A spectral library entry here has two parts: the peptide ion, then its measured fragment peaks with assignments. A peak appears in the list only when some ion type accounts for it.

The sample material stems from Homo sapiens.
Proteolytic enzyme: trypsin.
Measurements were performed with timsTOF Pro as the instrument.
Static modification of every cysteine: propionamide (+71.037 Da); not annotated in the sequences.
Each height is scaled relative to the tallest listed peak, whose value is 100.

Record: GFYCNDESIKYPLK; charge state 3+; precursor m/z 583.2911
357.251 45 y3
520.315 44 y4
648.411 27 y5
682.337 23 y11-17^2+
772.380 30 y12^2+
772.878 36 y12^2+ M+1
848.531 32 y7
1092.592 41 y9
1206.632 66 y10
1380.688 100 y11
Assignment confidence: secure

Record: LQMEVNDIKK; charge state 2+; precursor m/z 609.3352
242.150 10 b2
388.290 10 y3
552.790 7 y9^2+
617.362 10 y5
716.433 23 y6
813.348 4 b7-17
830.369 8 b7
958.510 8 y8-18
976.511 100 y8
1086.555 47 y9-18
1087.550 54 y9-17
Assignment confidence: secure

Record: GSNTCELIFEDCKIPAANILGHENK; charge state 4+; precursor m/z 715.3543
303.150 11 int(CK)
304.099 13 int(CE)
390.195 14 y3
417.182 43 int(CEL)
419.123 11 int(EDC)
437.214 13 int(LGHE)
527.255 26 y4
531.258 12 int(DCKI)
582.312 20 y11^2+
584.281 100 y5
697.362 83 y6
759.306 22 b7-17
810.448 15 y7
871.397 15 b8-18
924.489 16 y8
995.529 15 y9
1146.595 28 y11-17
1163.613 80 y11
1276.702 20 y12
1578.832 19 y14
1822.913 42 y16
1951.973 16 y17-18
1969.977 100 y17
2083.057 24 y18
2196.138 22 y19
2696.316 16 y23-18
Assignment confidence: secure